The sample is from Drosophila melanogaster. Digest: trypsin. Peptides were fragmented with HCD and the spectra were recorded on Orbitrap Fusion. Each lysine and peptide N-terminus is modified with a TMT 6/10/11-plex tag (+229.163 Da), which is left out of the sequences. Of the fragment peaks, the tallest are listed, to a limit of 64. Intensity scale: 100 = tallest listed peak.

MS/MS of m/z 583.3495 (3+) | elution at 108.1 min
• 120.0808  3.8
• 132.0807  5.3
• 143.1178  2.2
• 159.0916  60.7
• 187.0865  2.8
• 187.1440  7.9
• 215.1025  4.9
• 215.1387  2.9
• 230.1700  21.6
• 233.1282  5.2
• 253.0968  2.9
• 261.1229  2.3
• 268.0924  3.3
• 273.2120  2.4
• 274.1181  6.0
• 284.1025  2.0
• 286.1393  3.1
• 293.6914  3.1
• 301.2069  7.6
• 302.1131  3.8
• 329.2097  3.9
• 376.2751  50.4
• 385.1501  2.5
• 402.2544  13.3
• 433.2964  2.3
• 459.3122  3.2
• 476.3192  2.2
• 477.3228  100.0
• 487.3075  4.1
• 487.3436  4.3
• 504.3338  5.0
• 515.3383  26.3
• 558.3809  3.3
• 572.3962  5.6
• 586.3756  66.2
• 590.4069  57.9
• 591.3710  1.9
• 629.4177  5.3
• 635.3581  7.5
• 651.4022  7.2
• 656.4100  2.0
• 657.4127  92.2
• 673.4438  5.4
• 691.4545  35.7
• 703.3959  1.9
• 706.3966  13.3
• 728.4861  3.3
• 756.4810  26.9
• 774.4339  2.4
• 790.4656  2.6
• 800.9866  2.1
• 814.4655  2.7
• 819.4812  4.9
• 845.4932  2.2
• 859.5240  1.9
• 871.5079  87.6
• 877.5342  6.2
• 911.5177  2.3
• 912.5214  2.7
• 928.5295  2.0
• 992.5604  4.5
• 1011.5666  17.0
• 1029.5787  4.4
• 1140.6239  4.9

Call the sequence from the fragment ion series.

The neutral mass is 1747.027 Da for the 3+ precursor at m/z 583.3495.

y series | from C-terminus | start H2O + H+ (19.018):
y1 376.2751: +357.2573 = K(+229.16)
y2 477.3228: +101.0477 = T
y3 590.4069: +113.0841 = L/I
y4 691.4545: +101.0476 = T
y5 877.5342: +186.0797 = W
y6 992.5604: +115.0262 = D
MH+ - last y ion: 755.47 = an open gap

In the b series, reading runs from the N-terminus and begins at a proton (1.007):
b1 301.2069: +300.1996 = A with the terminal +229.16
b2 402.2544: +101.0475 = T
b3 515.3383: +113.0839 = L/I
b4 586.3756: +71.0373 = A
b5 657.4127: +71.0371 = A
b6 756.4810: +99.0683 = V
b7 871.5079: +115.0269 = D

Peptide matched to the spectrum: ATLAAVDWTLTK, computed mass 1747.029 Da. Note that the steps do not separate L from I.

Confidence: 99%
Annotation:
ion	m/z
W immonium	159.0916
internal TL-CO	187.1440
internal VD	215.1025
internal TL	215.1387
intact tag	230.1700
a1	273.2120
internal DW-CO	274.1181
internal AVD	286.1393
b1	301.2069
internal DW	302.1131
y1	376.2751
b2	402.2544
y2-H2O	459.3122
y2	477.3228
a3	487.3436
b3	515.3383
a4	558.3809
y3-H2O	572.3962
b4	586.3756
y3	590.4069
a5	629.4177
b5	657.4127
y4-H2O	673.4438
y4	691.4545
a6	728.4861
b6	756.4810
y5-H2O	859.5240
b7	871.5079
y5	877.5342
y6	992.5604
b9-H2O	1140.6239